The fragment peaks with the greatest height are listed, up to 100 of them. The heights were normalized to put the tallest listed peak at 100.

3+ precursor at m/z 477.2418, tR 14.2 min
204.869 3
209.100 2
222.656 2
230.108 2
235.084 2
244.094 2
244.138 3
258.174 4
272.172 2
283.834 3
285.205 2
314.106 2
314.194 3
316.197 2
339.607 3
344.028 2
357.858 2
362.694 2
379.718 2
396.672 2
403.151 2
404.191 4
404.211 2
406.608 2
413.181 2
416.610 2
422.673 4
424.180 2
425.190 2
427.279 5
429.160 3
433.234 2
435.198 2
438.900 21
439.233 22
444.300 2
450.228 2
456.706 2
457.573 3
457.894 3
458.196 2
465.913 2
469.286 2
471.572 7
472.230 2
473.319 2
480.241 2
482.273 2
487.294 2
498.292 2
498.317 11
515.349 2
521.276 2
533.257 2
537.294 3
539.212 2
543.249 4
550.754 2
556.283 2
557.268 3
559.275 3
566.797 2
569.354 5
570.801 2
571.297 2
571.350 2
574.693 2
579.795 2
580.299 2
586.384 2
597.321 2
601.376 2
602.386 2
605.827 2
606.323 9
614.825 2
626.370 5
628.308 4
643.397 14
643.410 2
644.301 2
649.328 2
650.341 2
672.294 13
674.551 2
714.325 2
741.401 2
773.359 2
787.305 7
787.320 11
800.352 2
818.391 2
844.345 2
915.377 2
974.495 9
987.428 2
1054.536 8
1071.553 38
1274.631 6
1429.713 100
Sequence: DSRPSEDGAAIRR
P(correct): 99%
Competing matches: none
Monoisotopic mass: 1428.7070 Da
Precursor neutral mass: 1428.704 Da
Peak assignments: y3++ at 222.656 | internal DGA at 244.094 | y4++ at 258.174 | y2-NH3 at 314.194 | y10+++ at 357.858 | y7++ at 379.718 | b8++ at 422.673 | y3-NH3 at 427.279 | internal PSED at 429.160 | y12+++ at 438.900 | y12+++ isotope at 439.233 | y3 at 444.300 | b9++ at 458.196 | prec-NH3+++ at 471.572 | y4-NH3 at 498.317 | y4 at 515.349 | b5 at 543.249 | y5-NH3 at 569.354 | y5 at 586.384 | y11-NH3++ at 605.827 | y6-NH3 at 626.370 | b12++ at 628.308 | y6 at 643.397 | a6 at 644.301 | y12-NH3++ at 649.328 | b6 at 672.294 | y7-NH3 at 741.401 | b7 at 787.320 | b8 at 844.345 | b9 at 915.377 | y9 at 974.495 | y10-NH3 at 1054.536 | y10 at 1071.553 | prec at 1429.713

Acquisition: Sample source (organism): Caulobacter vibrioides NA1000. Recorded for this sample: strain: NA1000; material: whole cells. The protease here was trypsin. The instrument in this experiment was timsTOF Pro.